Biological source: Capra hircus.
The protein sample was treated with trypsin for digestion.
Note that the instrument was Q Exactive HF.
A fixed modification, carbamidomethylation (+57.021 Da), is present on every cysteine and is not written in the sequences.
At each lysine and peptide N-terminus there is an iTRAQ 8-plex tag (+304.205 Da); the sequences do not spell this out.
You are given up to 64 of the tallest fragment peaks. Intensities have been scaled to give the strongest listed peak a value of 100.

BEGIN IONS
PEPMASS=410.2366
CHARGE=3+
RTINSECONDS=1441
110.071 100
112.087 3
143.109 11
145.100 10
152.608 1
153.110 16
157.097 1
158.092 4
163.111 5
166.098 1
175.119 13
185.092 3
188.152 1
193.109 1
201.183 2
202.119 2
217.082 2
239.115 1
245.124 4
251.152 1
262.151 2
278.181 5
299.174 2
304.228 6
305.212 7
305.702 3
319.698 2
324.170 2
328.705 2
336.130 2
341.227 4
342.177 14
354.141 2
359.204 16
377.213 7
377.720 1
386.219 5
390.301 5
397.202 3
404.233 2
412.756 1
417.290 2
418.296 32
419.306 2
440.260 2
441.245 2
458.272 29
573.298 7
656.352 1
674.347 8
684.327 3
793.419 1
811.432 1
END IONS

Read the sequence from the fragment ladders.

The neutral mass of the precursor (m/z 410.2366, 3+) is 1227.688 Da.

y ladder from the C-terminus, baseline water + proton = 19.018:
y1 175.119: +156.101 = R
y2 262.151: +87.032 = S
y3 359.204: +97.053 = P
y4 458.272: +99.068 = V
y5 573.298: +115.026 = D
y6 674.347: +101.049 = T
Last y -> MH+ (whole peptide): 554.35 = a gap that fits H + L/I, after taking off the terminal +304.21 (order open)

Reading, N- to C-terminus: <gap 554.35>TDVPSR (unresolved stretches are given as masses).

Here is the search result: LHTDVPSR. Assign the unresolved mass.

554.35 = [+304.2054]-LH (calculated 554.348)
Calculated mass 1227.688 Da; observed 1227.688 Da.

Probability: 0.99
Assigned peaks: 110.071: immonium H, 112.087: immonium R-NH3, 157.097: int(PS-CO), 158.092: y1-NH3, 175.119: y1, 185.092: int(PS), 217.082: int(TD), 239.115: int(HT), 245.124: y2-NH3, 262.151: y2, 278.181: b2^2, 305.212: tag ion, 319.698: b3-H2O^2, 328.705: b3^2, 336.130: int(HTD-H2O), 342.177: y3-NH3, 354.141: int(HTD), 359.204: y3, 377.213: b4-H2O^2, 386.219: b4^2, 390.301: a1, 397.202: y7-H2O^2, 404.233: precursor-H2O^3, 418.296: b1, 440.260: y4-H2O, 441.245: y4-NH3, 458.272: y4, 573.298: y5, 674.347: y6